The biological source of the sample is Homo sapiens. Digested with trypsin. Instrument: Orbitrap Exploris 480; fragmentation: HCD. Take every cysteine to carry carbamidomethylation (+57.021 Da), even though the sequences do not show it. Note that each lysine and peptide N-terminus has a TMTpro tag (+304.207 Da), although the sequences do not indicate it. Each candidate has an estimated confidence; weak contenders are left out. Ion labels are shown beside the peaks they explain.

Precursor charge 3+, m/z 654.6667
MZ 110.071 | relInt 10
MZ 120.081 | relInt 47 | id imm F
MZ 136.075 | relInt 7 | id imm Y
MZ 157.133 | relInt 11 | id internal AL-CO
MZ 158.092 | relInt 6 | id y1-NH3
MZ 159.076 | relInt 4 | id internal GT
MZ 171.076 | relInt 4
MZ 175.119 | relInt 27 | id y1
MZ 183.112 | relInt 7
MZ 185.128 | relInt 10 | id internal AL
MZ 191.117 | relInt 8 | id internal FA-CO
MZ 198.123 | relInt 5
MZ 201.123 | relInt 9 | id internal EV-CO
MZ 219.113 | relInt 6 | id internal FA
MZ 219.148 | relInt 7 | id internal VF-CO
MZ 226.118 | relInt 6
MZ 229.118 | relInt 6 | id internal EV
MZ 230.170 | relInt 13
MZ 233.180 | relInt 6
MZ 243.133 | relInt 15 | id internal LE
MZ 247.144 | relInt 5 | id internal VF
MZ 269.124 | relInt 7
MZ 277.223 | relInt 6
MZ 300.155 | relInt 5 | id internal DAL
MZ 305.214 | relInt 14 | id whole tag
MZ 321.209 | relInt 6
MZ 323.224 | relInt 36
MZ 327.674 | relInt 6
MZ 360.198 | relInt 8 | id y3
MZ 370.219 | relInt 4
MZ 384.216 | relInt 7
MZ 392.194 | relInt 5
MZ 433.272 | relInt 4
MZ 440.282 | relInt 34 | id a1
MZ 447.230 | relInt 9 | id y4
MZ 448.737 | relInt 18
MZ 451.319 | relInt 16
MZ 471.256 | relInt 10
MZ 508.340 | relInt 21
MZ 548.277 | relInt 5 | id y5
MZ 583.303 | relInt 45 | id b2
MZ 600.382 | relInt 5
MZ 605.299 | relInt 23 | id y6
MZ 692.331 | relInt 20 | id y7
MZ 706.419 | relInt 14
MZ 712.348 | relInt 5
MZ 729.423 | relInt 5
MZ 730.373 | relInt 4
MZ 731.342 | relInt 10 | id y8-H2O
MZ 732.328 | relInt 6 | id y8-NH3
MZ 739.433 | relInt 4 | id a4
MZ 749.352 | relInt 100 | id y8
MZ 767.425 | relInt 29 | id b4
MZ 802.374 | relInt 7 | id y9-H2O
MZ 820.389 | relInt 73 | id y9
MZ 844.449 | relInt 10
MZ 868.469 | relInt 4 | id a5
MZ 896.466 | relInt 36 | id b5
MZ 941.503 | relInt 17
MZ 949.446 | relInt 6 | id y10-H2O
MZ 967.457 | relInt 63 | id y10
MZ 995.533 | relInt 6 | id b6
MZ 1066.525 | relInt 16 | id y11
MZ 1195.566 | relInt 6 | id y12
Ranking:
1. YDALEVFAGSGTSGQR - 99%
Molecular formula: C79[13C]7H133N21[15N]2O29; Precursor mass error: -1.6 ppm; Explained intensity: 73%; Backbone bonds with an ion: 12 of 15; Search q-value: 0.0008; Taxon: Homo sapiens; Observed mass: 1960.978 Da; Order not shown by the fragments: Y1-D2, A3-L4, G14-Q15